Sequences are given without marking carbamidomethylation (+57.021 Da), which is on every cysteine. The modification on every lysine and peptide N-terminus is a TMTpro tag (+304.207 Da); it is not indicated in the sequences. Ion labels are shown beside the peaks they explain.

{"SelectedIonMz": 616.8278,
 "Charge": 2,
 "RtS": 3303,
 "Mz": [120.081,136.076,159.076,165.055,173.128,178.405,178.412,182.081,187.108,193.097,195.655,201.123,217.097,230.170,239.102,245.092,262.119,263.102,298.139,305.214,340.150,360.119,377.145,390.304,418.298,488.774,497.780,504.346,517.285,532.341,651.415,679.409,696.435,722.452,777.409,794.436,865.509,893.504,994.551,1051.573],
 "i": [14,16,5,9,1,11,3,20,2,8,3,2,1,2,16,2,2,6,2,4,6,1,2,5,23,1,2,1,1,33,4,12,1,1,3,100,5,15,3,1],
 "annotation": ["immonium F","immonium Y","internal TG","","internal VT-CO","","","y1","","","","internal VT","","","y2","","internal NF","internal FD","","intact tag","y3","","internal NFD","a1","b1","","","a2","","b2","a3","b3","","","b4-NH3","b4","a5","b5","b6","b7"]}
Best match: INFDVTGY
Assignment confidence: 99%
Alternative assignments: none in contention
Modifications: only the fixed ones | Theoretical neutral mass: 1231.6409 Da | Termini: one end was not made by the enzyme | Order not fixed by the main ion series: none

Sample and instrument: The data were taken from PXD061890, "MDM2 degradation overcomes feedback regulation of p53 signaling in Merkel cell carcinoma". The sample is from Homo sapiens. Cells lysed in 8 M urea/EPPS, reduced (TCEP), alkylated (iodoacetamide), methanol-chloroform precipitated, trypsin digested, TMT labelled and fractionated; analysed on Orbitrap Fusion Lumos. Digestion was done with trypsin. The spectra come from Orbitrap Fusion Lumos, and fragmentation was by HCD.